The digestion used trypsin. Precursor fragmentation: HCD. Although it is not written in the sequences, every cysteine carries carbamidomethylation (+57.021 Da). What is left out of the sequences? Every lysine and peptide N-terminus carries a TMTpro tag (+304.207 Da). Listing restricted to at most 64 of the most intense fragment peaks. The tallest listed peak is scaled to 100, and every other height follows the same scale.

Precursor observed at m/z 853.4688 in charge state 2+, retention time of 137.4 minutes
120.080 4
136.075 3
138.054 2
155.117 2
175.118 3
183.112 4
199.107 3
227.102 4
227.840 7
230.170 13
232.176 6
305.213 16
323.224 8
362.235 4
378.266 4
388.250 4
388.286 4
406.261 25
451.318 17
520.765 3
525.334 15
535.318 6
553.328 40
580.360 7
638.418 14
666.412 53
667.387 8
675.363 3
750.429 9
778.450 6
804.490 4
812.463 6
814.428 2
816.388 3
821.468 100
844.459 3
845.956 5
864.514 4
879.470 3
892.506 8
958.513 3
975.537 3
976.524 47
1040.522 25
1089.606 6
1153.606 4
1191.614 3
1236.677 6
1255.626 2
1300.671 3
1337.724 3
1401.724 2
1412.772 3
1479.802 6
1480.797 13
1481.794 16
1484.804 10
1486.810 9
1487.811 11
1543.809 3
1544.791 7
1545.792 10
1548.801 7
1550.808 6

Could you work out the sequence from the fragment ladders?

Precursor: m/z 853.4688; charge: 2+; neutral mass: 1704.923 Da.

With water plus a proton (19.018) as the starting point, the y ladder from the C-terminus reads:
y1 451.318: +432.300 = K(+304.21)
y2 580.360: +129.042 = E
y3 667.387: +87.027 = S
y4 814.428: +147.041 = M(+15.99)
y6 1040.522: +226.094 = a gap consistent with E + P
y7 1153.606: +113.084 = L/I
y8 1300.671: +147.065 = F
Between the last y ion and the whole peptide (MH+): 405.26 = T with the terminal +304.21

For the b series, read from the N-terminus and start from a proton (1.007):
b1 406.261: +405.254 = T with the terminal +304.21
b2 553.328: +147.067 = F
b3 666.412: +113.084 = L/I
b5 892.506: +226.094 = a gap consistent with E + P
b(n) 1255.626: +363.120 = a gap of unknown composition
From the last b ion to the whole peptide (MH+, less water): 432.29 = K(+304.21)

Sequence with mass gaps: TFL<gap 226.094>M[+15.9949]SEK. Read L as L or I.

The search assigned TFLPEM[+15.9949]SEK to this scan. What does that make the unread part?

226.094: PE, 226.095 by calculation
Calculated mass 1704.925 Da; observed 1704.923 Da.

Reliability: 99%
Ions assigned: [(451.318, "y1+"), (580.360, "y2+"), (667.387, "y3+"), (814.428, "y4+"), (1040.522, "y6+"), (520.765, "y6++"), (1153.606, "y7+"), (1300.671, "y8+"), (406.261, "b1+"), (553.328, "b2+"), (666.412, "b3+"), (892.506, "b5+"), (1255.626, "b8+"), (750.429, "y4-CH4SO+"), (879.470, "y5-CH4SO+"), (976.524, "y6-CH4SO+"), (1089.606, "y7-CH4SO+"), (1236.677, "y8-CH4SO+"), (535.318, "b2-H2O+"), (975.537, "b6-CH4SO+"), (1191.614, "b8-CH4SO+"), (378.266, "a1+"), (525.334, "a2+"), (638.418, "a3+"), (864.514, "a5+"), (821.468, "parent-CH4SO++"), (844.459, "parent-H2O++"), (120.080, "imm. F"), (305.213, "tag ion")]